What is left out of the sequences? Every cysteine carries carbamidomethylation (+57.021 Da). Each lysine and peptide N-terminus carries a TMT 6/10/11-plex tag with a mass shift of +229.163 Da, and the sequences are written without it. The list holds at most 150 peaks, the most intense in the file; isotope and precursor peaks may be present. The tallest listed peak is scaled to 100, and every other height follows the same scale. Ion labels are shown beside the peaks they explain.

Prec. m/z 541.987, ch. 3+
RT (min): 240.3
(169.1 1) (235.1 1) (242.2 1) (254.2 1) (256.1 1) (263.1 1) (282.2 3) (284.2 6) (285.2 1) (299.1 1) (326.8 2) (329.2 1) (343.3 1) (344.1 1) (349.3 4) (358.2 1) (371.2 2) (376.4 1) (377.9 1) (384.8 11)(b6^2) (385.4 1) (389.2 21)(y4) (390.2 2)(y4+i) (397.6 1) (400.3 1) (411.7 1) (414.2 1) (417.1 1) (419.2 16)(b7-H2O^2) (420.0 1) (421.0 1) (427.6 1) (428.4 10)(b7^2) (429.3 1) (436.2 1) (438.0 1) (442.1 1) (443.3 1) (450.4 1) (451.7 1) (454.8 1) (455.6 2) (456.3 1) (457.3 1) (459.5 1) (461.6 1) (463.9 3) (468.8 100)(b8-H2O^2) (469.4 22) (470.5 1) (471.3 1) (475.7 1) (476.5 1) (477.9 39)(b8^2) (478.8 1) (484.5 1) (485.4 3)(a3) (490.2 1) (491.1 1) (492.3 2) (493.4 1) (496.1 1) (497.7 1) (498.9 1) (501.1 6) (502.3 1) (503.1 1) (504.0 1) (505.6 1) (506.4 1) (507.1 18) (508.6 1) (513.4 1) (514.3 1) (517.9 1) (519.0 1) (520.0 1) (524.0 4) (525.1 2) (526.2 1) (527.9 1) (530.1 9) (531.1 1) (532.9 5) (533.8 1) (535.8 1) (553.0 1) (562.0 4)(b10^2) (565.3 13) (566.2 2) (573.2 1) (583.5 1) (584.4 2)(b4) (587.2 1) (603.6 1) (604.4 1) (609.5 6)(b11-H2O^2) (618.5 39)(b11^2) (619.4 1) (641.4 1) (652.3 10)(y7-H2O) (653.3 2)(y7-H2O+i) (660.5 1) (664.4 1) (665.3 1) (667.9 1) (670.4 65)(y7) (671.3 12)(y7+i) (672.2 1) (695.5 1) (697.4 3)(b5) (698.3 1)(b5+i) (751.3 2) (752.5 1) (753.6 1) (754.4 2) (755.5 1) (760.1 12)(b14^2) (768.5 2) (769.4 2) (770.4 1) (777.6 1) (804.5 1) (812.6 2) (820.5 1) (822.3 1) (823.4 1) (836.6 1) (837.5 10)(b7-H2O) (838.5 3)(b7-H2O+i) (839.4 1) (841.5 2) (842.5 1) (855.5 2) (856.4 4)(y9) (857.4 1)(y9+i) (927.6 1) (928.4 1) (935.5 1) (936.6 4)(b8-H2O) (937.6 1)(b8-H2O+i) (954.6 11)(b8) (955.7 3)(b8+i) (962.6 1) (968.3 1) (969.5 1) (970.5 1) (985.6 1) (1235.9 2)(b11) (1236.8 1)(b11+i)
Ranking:
#1 LVAALASVPALPGES [good, 90%]
Mods: only the fixed ones
Share of listed intensity explained: 69%
Bond coverage: 8 of 14
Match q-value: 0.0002
Neutral mass: 1622.939 Da

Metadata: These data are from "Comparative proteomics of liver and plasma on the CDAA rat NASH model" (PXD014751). The sample was sourced from Rattus norvegicus. Recorded for this sample: strain: Han Wistar (RjHan:WI); time: 12 weeks on diet; diet: CDAA and CSAA animals mixed in one TMT plex. Proteolysis was carried out with trypsin. For these measurements the instrument was Orbitrap Fusion Lumos and fragmentation was done by CID. Expect fragment mass errors of up to 0.5 m/z.